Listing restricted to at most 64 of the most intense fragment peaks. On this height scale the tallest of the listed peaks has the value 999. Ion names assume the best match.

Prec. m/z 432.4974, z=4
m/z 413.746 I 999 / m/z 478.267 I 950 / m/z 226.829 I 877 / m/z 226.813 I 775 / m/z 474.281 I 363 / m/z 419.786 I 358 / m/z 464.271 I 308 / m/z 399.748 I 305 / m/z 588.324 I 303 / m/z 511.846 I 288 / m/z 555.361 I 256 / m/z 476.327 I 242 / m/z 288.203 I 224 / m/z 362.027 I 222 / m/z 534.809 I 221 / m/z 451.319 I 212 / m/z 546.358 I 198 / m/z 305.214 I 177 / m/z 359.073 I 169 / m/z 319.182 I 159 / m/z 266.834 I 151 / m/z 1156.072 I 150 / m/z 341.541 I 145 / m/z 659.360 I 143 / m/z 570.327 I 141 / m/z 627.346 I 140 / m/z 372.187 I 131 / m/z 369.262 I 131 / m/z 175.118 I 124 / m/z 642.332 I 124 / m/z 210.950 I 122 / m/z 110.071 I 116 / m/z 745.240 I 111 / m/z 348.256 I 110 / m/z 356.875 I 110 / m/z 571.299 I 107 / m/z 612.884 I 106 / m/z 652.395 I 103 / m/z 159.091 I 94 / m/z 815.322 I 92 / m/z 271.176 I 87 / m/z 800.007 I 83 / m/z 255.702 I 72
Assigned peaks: y1 +R at 175.118, y2 +L at 288.203, y3 +W at 474.281, y4 +N at 588.324, y5 +A at 659.360, b4(2+) at 413.746, b5(2+) +E at 478.267, b5(3+) at 319.182, b6(2+) +L at 534.809, b6(3+) at 356.875, b7(2+) +A at 570.327, b8(2+) +N at 627.346, y2-17 at 271.176, y4-17 at 571.299, y5-17 at 642.332, Imm-H at 110.071, Imm-W at 159.091, tag ion at 305.214
Candidates, best first:
1. (+304.21)-ERVHELANWLR	confident
Mods: a TMTpro tag on the N-terminus
Formula: C71[13C]7H124N22[15N]2O20
Matched intensity: 45%
Bond coverage: 7 of 10
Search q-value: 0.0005
Neutral mass: 1725.960 Da

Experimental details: Enzyme used for proteolysis: trypsin. Data were collected on Orbitrap Fusion Lumos.